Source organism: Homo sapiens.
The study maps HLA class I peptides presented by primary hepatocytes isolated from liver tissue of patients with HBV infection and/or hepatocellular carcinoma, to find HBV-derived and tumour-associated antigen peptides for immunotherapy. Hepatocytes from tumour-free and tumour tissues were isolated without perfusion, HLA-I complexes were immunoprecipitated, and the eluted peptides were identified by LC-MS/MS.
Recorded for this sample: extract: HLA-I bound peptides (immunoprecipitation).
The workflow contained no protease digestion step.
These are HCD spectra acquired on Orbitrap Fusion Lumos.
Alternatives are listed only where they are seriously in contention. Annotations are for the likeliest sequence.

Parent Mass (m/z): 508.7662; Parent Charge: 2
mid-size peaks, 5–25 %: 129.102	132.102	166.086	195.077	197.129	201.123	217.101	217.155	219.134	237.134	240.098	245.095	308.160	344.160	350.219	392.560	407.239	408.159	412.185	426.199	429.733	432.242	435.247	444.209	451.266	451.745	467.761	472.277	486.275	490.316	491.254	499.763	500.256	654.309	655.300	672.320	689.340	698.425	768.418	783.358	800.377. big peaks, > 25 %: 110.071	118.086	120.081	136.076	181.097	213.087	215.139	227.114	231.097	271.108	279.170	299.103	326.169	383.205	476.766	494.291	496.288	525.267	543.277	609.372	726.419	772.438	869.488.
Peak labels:
imm H: 110.071
imm Y: 136.076
b2-CH4SO+: 181.097
a2+: 217.101
y2+: 227.114
b2+: 245.095
b3-CH4SO+: 344.160
y4+: 383.205
internal IGVH: 407.239
b3+: 408.159
y8++: 435.247
p-CH4SO++: 476.766
y5+: 496.288
p-H2O++: 499.763
p-NH3++: 500.256
y6+: 609.372
b7-CH4SO+: 726.419
y7+: 772.438
y8+: 869.488
Top hit: M(ox)PYLIGVHA
Assignment confidence: very strong
Formula: C47H73N11O12S
Calculated monoisotopic mass: 1015.5161 Da
Precursor error: +1.7 ppm
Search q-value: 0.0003
Source protein: DENN domain-containing protein 1C (DENND1C, Q8IV53)
Residues: 263-271
Species: Homo sapiens
Residues the ladder does not order: G6-V7, H8-A9